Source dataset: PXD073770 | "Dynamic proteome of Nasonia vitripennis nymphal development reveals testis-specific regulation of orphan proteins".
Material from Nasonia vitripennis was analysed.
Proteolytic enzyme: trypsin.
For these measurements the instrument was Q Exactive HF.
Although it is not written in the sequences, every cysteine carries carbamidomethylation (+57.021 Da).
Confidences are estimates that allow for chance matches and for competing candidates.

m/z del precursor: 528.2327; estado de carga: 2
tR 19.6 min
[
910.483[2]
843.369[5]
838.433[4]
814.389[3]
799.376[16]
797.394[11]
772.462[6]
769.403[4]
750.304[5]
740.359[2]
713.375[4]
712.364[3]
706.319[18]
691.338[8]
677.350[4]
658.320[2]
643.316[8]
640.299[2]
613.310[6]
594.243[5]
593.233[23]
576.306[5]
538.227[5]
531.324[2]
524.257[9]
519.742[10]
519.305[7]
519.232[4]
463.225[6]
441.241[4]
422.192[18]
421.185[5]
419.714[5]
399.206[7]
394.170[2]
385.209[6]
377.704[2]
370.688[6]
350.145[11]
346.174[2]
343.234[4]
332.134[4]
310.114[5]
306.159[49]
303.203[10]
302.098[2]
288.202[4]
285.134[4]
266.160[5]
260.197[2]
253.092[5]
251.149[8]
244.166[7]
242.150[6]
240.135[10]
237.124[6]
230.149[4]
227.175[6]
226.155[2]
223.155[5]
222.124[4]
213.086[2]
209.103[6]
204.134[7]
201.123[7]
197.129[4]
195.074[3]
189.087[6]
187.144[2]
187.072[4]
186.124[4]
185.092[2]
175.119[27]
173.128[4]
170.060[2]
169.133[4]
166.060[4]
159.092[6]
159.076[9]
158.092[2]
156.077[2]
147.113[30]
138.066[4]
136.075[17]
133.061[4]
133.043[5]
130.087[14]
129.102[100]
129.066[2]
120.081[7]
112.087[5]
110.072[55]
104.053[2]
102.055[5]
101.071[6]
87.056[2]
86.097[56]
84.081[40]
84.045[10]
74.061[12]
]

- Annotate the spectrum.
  [(175.119, "y1 +R"), (306.159, "y2 +M"), (421.185, "y3 +D"), (593.233, "y5 +GD"), (706.319, "y6 +L"), (843.369, "y7 +H"), (422.192, "y7(2+)"), (213.086, "b2 +PD"), (350.145, "b3 +H"), (463.225, "b4 +L"), (750.304, "b7 +GDD"), (158.092, "y1-NH3"), (195.074, "b2-H2O"), (332.134, "b3-H2O"), (185.092, "a2"), (86.097, "immonium L/I"), (104.053, "immonium M"), (110.072, "immonium H"), (112.087, "immonium R-NH3")]

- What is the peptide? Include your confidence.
  PDHLGDDMR
Assignment confidence: 99%
Also possible: none close

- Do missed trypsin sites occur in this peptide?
  No missed cleavages.

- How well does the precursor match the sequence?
  The deviation from the calculated m/z of 528.2324 is +0.6 ppm.

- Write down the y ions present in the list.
  y1, y2, y3, y5, y6 and y7.

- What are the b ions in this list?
  b2, b3, b4 and b7.